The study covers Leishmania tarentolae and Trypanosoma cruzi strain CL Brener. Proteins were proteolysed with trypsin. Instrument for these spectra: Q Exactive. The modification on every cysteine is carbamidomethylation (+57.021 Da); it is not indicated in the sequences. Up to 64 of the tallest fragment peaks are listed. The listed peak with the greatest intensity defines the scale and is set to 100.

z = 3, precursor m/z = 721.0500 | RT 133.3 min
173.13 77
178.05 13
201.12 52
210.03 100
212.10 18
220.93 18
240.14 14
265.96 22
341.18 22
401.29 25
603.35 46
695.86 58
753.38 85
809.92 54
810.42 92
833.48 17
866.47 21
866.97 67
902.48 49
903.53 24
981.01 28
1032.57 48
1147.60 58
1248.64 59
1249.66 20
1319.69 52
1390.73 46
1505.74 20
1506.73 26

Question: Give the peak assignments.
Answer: 401.29 y3 +LLR, 603.35 y5 +SD, 903.53 y8 +ATK, 1032.57 y9 +E, 1147.60 y10 +D, 1248.64 y11 +T, 1319.69 y12 +A, 1390.73 y13 +A, 695.86 y13++, 1505.74 y14 +D, 753.38 y14++, 809.92 y15++ +L, 866.47 y16++ +L, 981.01 y19++ +GTA, 201.12 b2 +VT, 240.14 b3-H2O, 341.18 b4-H2O, 173.13 a2, 810.42 y15++ 13C, 1506.73 y14 13C

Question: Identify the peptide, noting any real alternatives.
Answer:
* VTGTALLDAATDEATKSDLLR | very high, 99%

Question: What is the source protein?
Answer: Eukaryotic translation initiation factor 5, putative (Tc00.1047053504119.10, Q4CSE1, Trypanosoma cruzi), residues 279 to 299 (shared; other genes: 1).